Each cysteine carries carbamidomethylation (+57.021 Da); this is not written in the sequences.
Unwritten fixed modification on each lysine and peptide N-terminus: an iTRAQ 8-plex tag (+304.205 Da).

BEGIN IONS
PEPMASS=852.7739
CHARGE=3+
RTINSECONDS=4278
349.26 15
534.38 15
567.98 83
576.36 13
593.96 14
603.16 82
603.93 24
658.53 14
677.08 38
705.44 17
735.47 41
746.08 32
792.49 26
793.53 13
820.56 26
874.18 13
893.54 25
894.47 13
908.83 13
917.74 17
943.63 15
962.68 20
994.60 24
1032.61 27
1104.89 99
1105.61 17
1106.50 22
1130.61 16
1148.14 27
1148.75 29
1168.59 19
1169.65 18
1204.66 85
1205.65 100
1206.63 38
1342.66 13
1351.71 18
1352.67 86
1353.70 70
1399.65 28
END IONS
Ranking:
1. ESDVLSQAAFPLTTSENISSR (confidence 90%)
Modifications: only the fixed ones
Molecular formula: C102[13C]7H178N29[15N]O40
Calculated monoisotopic mass: 2555.3022 Da
From protein: Golgin B1 (Golgb1, G3V6A8)
Location: 2750-2770
Observed mass: 2555.300 Da
Fragment annotation:
mz,ion
349.26,y3
567.98,b8++
576.36,y5
593.96,y11-H2O++
603.16,y11++
677.08,b10++
705.44,y6
735.47,b4
792.49,y7
793.53,y7 M+1
820.56,a5
874.18,b14-H2O++
893.54,y8
894.47,y8 M+1
917.74,b15-H2O++
994.60,y9
1104.89,b18++
1148.14,b19++
1204.66,y11
1205.65,b9
1206.63,b9 M+1
1351.71,y12
1352.67,b10
1353.70,b10 M+1

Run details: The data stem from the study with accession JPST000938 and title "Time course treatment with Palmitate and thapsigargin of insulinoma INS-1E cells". Sample source (organism): Rattus rattus. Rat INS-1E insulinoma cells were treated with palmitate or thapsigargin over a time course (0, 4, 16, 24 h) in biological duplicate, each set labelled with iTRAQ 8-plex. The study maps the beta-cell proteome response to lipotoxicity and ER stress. Recorded for this sample: material: INS-1E insulinoma cells; strain: INS-1E. Protease: trypsin. Recorded with CID fragmentation (instrument: LTQ Orbitrap Velos). Fragment m/z values are accurate only to about 0.5.